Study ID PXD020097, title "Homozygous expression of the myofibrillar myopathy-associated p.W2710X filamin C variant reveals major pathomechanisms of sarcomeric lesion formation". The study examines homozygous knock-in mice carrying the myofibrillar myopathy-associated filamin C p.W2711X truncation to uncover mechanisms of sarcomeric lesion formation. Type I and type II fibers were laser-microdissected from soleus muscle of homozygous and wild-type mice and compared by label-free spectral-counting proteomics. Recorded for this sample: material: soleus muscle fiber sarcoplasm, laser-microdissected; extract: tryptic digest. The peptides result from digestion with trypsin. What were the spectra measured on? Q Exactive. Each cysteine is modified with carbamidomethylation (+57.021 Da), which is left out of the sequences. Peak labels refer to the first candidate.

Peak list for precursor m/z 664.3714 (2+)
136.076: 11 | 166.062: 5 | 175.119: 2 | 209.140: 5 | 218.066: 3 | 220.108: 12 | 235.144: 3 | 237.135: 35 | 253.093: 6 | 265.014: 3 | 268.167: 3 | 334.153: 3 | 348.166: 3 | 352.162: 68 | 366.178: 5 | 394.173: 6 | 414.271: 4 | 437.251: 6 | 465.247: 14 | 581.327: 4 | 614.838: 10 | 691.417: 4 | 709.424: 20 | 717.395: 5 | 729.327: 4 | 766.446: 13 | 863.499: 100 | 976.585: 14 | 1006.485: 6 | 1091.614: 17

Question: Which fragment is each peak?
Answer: {"209.140": "a2", "237.135": "b2", "253.093": "int. HD", "268.167": "int. IPG", "334.153": "b3-H2O", "352.162": "b3", "366.178": "int. HDI", "414.271": "y4", "437.251": "a4", "465.247": "b4", "614.838": "y12^2+", "691.417": "y7-H2O", "709.424": "y7", "766.446": "y8", "863.499": "y9", "976.585": "y10", "1091.614": "y11"}

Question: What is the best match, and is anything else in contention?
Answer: VHDIPGPPTGPIK
Confidence: 99%
Not ruled out: nothing close

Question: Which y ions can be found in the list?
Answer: y4, y7, y8, y9, y10, y11 and y12.

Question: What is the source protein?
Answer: Titin (Ttn, A2ASS6), residues 22944 to 22956.

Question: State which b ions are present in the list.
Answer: b2, b3 and b4.

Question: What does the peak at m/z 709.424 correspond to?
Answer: For m/z 709.424, the assignment is y7: the last 7 residues (PPTGPIK), charge 1+.